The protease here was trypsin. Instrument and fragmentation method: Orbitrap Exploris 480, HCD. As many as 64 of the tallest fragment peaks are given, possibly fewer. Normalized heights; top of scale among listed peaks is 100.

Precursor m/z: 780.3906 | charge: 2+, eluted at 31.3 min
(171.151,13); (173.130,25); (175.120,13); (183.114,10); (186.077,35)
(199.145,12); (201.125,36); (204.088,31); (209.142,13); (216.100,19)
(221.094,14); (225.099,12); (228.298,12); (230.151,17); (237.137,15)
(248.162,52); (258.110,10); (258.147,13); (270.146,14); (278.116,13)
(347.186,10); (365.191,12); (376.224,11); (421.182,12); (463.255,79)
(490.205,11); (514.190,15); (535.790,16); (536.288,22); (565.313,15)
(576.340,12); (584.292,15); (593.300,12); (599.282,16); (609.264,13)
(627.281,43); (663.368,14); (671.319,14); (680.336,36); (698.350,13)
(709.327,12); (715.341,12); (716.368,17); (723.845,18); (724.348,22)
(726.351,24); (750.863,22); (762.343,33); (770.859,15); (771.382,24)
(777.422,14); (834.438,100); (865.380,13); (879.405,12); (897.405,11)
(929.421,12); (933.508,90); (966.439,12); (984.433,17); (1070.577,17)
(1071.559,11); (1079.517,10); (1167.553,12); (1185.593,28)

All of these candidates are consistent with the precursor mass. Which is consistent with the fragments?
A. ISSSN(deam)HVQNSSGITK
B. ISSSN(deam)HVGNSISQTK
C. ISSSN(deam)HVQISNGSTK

ISSSN(deam)HVGNSISQTK, choice B. Matched b and y ions: 13 for A, 20 for B and 13 for C.

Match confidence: 98%
Peaks accounted for:
| m/z | ion |
|---|---|
| 248.162 | y2 +TK |
| 376.224 | y3 +Q |
| 463.255 | y4 +S |
| 576.340 | y5 +I |
| 663.368 | y6 +S |
| 777.422 | y7 +N |
| 834.438 | y8 +G |
| 933.508 | y9 +V |
| 1070.577 | y10 +H |
| 535.790 | y10++ |
| 1185.593 | y11 +N(deam) |
| 593.300 | y11++ |
| 680.336 | y13++ +SS |
| 723.845 | y14++ +S |
| 201.125 | b2 +IS |
| 490.205 | b5 +SSN(deam) |
| 627.281 | b6 +H |
| 726.351 | b7 +V |
| 897.405 | b9 +GN |
| 984.433 | b10 +S |
| 230.151 | y2-H2O |
| 1167.553 | y11-H2O |
| 584.292 | y11-H2O++ |
| 671.319 | y13-H2O++ |
| 715.341 | y14-NH3++ |
| 183.114 | b2-H2O |
| 270.146 | b3-H2O |
| 609.264 | b6-H2O |
| 709.327 | b7-NH3 |
| 879.405 | b9-H2O |
| 966.439 | b10-H2O |
| 1079.517 | b11-H2O |
| 173.130 | a2 |
| 599.282 | a6 |
| 698.350 | a7 |
| 771.382 | parent-H2O++ |
| 209.142 | int(HV-CO) |
| 216.100 | int(SQ) |
| 237.137 | int(HV) |
| 724.348 | y14++ iso1 |